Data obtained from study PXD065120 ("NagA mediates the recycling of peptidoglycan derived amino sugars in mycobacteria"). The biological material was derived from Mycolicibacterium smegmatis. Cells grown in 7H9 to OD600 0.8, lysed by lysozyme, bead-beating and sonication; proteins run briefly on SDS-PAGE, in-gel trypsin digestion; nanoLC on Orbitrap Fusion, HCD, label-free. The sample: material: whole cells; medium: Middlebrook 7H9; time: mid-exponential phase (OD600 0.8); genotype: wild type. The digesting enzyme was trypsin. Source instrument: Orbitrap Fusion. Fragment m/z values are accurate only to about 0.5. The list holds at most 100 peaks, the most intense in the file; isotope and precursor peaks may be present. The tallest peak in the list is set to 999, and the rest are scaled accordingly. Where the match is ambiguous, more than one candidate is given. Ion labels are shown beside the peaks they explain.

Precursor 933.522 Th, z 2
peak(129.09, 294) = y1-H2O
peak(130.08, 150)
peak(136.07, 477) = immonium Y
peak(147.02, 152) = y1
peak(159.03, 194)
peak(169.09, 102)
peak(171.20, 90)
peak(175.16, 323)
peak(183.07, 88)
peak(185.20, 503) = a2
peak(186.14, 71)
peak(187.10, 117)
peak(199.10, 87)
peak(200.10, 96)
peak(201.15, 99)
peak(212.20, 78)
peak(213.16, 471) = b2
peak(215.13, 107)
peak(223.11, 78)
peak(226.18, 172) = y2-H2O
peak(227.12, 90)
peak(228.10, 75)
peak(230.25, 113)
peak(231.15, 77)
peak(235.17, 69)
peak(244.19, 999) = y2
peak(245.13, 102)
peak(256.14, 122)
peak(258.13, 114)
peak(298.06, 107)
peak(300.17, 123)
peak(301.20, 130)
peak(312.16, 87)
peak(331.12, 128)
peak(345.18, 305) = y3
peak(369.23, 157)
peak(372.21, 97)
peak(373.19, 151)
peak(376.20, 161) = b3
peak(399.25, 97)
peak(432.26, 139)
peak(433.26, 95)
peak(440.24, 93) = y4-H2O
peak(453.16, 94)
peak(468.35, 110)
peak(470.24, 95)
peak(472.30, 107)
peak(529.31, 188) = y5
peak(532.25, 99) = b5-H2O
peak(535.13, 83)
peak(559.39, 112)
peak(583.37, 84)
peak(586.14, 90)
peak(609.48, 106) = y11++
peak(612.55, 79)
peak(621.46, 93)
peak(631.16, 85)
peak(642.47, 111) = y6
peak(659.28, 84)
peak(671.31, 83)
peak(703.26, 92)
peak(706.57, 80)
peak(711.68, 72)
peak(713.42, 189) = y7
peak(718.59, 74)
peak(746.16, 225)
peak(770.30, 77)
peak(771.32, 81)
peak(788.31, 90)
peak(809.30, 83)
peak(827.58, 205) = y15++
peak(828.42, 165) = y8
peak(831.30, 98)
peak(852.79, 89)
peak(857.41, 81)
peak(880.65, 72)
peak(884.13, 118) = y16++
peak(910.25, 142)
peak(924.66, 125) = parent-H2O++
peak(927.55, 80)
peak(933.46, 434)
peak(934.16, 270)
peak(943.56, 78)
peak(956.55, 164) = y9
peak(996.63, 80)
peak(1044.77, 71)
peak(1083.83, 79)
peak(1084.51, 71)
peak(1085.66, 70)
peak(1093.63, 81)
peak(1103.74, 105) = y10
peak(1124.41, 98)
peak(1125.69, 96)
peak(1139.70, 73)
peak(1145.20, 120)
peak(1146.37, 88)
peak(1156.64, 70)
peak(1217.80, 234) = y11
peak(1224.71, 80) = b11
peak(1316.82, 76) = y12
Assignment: VLYSSVNFKDALALTPK [firm]
Modifications: none | Intensity explained: 41% | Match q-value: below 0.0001 | Source protein: Alcohol dehydrogenase (MSMEG_2079, A0QU52) | Protein positions: 37-53 | Protein's organism: Mycolicibacterium smegmatis | Residues whose order the peaks leave open: A13-L14